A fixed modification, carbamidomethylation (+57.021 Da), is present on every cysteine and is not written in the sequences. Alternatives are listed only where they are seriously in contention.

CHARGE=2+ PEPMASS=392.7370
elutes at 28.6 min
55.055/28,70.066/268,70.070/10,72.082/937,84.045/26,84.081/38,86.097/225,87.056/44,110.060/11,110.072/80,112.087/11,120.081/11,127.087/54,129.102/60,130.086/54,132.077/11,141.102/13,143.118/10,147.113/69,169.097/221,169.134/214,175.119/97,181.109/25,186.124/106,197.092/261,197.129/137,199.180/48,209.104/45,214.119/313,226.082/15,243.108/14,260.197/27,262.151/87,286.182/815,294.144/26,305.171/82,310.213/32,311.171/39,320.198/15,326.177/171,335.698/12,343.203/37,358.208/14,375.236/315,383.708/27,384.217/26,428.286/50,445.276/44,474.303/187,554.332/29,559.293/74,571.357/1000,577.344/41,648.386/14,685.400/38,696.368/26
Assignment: VNPVLSR
Assignment confidence: 99%
Modifications: none
Molecular formula: C34H61N11O10
Monoisotopic mass: 783.4603 Da
Cleavages seen: 6 of 6
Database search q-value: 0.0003
Residues the ladder does not order: none
Matched peaks:
70.066	P immonium
72.082	V immonium
86.097	L/I immonium
87.056	N immonium
112.087	R-NH3 immonium
169.134	internal PV-CO
175.119	y1
186.124	a2
197.092	b2-NH3
197.129	internal PV
214.119	b2
262.151	y2
286.182	y5²⁺
294.144	b3-NH3
310.213	internal PVL
311.171	b3
343.203	y6²⁺
358.208	y3-NH3
375.236	y3
474.303	y4
554.332	y5-NH3
571.357	y5
685.400	y6

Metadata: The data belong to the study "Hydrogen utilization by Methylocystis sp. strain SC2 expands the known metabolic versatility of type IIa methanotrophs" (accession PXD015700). organism=Methylocystis hydrogenophila. Sample details: strain: SC2; material: cells. Proteolysis was carried out with trypsin. The measurements were made on Q Exactive.